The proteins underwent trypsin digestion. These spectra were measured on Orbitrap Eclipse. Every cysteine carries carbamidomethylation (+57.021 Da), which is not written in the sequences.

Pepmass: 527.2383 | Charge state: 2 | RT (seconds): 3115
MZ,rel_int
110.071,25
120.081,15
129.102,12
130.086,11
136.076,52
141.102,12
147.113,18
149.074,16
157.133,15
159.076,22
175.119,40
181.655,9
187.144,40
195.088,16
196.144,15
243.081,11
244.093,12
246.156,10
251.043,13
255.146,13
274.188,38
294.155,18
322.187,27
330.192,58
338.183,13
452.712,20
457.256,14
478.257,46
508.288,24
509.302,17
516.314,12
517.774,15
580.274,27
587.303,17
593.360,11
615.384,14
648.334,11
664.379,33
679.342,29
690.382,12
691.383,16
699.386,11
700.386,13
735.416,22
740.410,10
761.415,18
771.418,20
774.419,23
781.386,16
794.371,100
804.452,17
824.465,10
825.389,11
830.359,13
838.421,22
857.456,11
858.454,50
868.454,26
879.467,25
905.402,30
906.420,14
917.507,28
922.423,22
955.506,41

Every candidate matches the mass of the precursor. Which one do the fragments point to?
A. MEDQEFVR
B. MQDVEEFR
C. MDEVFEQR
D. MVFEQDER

Select B (MQDVEEFR). Totals of matched b and y ions: 3 for A, 6 for B, 2 for C and 2 for D.

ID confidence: confident
Fragment annotation: [(120.081, "immonium F"), (175.119, "y1"), (243.081, "b2-NH3"), (322.187, "y2"), (452.712, "y7-H2O²⁺"), (580.274, "y4"), (679.342, "y5"), (794.371, "y6"), (905.402, "y7-NH3"), (922.423, "y7")]